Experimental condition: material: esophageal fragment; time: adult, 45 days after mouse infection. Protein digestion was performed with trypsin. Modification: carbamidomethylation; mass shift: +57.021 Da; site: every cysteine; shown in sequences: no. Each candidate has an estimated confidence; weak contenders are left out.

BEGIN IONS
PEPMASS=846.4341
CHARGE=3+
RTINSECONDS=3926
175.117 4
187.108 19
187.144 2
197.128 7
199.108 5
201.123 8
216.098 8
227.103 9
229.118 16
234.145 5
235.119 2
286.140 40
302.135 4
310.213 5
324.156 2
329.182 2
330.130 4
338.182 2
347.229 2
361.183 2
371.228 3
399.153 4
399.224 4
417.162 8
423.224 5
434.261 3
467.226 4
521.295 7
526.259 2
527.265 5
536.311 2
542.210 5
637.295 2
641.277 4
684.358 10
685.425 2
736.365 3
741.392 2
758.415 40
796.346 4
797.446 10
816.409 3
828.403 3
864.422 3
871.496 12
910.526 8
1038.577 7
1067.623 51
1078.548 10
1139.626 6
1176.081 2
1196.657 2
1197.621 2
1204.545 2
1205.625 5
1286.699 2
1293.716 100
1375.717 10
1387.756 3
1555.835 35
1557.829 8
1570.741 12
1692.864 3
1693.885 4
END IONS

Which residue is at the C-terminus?
Lysine, i.e. K.

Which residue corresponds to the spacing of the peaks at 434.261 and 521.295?
Here the gap is 87.034, a match for serine (S) with its residue mass of 87.032.

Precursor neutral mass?
2536.280 Da [(m/z − 1.00728) × 3].

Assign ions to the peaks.
234.145 is y2, 347.229 is y3, 434.261 is y4, 521.295 is y5, 684.358 is y6, 797.446 is y7, 399.224 is y7²⁺, 910.526 is y8, 1038.577 is y10, 1139.626 is y11, 1286.699 is y12, 1387.756 is y13, 1555.835 is y15, 187.108 is b2, 302.135 is b3, 417.162 is b4, 399.153 is b4-H2O, 330.130 is int. VDD, 338.182 is int. TVH, 467.226 is int. ETVH

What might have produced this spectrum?
SVDDVETVHPATFTGALLYSSLSK - high, 99%
Probable second peptide in the scan: SQIFSTAADNQPTVTIQVFEGER, 3+, precursor 846.75. Ions: 216.098 is b2, 329.182 is b3, 361.183 is y3, 637.295 is y5, 736.365 is y6, 864.422 is y7, 1078.548 is y9, 1375.717 is y12